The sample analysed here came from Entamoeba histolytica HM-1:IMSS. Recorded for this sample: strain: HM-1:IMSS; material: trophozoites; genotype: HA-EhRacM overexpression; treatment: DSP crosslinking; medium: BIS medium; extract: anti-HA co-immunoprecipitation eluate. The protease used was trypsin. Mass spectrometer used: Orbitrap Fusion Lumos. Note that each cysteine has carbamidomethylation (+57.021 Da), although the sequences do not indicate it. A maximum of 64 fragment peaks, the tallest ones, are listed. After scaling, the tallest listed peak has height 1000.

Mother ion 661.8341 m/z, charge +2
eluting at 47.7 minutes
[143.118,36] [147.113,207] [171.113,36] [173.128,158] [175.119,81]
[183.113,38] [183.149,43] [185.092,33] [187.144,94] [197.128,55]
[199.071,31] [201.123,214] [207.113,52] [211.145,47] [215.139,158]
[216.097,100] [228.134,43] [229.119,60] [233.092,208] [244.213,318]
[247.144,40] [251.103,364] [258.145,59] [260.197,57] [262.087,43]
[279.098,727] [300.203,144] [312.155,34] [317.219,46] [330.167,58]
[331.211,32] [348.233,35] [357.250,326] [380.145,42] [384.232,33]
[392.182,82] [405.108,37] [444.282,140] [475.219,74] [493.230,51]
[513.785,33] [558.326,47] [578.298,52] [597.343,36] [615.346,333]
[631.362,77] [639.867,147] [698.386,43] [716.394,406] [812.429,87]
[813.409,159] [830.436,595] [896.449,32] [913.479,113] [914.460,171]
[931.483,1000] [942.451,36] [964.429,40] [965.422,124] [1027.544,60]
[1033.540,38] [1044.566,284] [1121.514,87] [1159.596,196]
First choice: YDITNTGNSPLK, 0.99
Elemental formula: C57H91N15O21 | Theoretical neutral mass: 1321.6514 Da | Cleavages seen: 11 of 11 | Protein: GH15-like domain-containing protein (EHI_044370, C4M784) | Taxon: Entamoeba histolytica | Measured neutral mass: 1321.654 Da | Order taken from the database: none
Peak labels:
y9	931.483
b2	279.098
y8	830.436
y7	716.394
a2	251.103
y6	615.346
y3	357.250
y10	1044.566
int(DI-28)	201.123
y1	147.113
y11	1159.596
y9-17	914.460
y8-17	813.409
int(IT)	215.139
y4	444.282
y9-18	913.479
int(TN)	216.097
int(IT-28)	187.144
y8-18	812.429
b3	392.182
b4-18	475.219
y10-17	1027.544
int(DI)	229.119
int(DIT)	330.167
y2	260.197
int(IT-18)	197.128
b4	493.230
y5	558.326
int(PL)	211.145
y7-18	698.386
int(PL-28)	183.149
int(DIT-18)	312.155
int(SP)	185.092
y10-18^2	513.785